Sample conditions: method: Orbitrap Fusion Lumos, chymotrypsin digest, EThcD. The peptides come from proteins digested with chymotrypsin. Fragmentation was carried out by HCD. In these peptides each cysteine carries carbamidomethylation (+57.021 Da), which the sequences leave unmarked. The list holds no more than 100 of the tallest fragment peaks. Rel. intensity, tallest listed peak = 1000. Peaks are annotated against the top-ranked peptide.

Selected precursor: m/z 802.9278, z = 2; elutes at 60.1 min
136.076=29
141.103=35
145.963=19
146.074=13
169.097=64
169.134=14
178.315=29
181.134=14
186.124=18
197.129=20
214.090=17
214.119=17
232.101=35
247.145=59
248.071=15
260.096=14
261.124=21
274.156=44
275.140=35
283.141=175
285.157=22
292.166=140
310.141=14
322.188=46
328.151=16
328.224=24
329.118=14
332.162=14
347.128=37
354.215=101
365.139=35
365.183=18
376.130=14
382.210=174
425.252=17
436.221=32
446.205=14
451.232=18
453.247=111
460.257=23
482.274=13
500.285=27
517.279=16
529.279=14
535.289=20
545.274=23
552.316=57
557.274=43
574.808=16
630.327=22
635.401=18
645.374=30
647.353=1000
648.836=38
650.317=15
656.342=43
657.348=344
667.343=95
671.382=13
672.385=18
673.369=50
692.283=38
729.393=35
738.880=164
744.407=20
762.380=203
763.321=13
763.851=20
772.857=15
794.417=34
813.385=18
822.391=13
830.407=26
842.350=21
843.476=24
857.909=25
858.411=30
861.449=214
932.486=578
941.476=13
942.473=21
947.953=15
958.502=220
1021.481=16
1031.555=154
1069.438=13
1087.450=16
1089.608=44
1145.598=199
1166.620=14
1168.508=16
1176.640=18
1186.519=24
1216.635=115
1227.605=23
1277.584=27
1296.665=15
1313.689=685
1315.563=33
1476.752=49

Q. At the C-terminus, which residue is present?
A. F = phenylalanine.

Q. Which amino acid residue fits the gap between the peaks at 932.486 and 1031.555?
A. The residue matching the gap of 99.069 is valine (V), residue mass 99.068.

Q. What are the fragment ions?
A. y2 = 322.188, y3 = 451.232, y5 = 647.353, y6 = 762.380, y7 = 861.449, y8 = 932.486, y9 = 1031.555, y10 = 1145.598, y11 = 1216.635, y12 = 1313.689, y12++ = 657.348, y13 = 1476.752, y13++ = 738.880, b2 = 292.166, b4 = 460.257, b6 = 673.369, b7 = 744.407, b8 = 843.476, b9 = 958.502, y5-NH3 = 630.327, y12-NH3 = 1296.665, y12-NH3++ = 648.836, b2-H2O = 274.156, b2-NH3 = 275.140, b5-NH3 = 557.274, b6-NH3 = 656.342, b9-NH3 = 941.476, a6 = 645.374, prec-NH3++ = 794.417, internal PA-CO = 141.103, internal PA = 169.097, internal PV-CO = 169.134, internal NV-CO = 186.124, internal PV = 197.129, internal NV = 214.119, internal YP = 261.124, internal PAN = 283.141, internal ANV = 285.157, internal YPA = 332.162, internal PANV = 382.210, internal YPAN = 446.205, internal PANVA = 453.247, internal PVER = 482.274, internal PANVAV = 552.316, Imm-Y = 136.076

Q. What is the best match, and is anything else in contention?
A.
* KYPANVAVDPVERF (prob. 99%)